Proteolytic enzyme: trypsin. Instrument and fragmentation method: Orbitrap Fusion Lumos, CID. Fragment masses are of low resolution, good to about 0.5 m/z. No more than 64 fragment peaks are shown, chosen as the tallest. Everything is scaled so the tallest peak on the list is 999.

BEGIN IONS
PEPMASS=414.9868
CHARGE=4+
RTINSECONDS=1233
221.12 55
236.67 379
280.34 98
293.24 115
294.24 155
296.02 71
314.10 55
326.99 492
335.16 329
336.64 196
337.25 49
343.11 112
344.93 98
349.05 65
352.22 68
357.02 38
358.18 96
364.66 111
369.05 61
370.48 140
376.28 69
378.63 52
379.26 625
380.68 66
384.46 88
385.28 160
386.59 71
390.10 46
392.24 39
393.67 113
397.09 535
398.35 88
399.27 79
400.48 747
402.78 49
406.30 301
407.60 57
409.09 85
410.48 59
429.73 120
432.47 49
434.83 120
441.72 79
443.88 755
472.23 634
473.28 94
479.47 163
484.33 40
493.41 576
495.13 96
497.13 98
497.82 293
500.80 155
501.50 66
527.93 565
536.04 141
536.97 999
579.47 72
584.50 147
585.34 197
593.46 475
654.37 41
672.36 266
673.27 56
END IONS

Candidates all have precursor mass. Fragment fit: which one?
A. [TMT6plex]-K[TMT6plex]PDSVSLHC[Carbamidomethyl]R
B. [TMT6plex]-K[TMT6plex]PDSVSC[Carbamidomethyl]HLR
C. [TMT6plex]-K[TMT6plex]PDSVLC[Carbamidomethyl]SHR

Final answer: A, [TMT6plex]-K[TMT6plex]PDSVSLHC[Carbamidomethyl]R.

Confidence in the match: confident
What each peak is: y2+ (335.16), y3+ (472.23), y3++ (236.67), y4+ (585.34), y4++ (293.24), y5+ (672.36), y5++ (336.64), y7++ (429.73), y9++ (536.04), b1++ (294.24), b3++ (400.48), b4++ (443.88), b5++ (493.41), b6++ (536.97), b7++ (593.46), b7-H2O++ (584.50), y3+ 13C (473.28), y5+ 13C (673.27)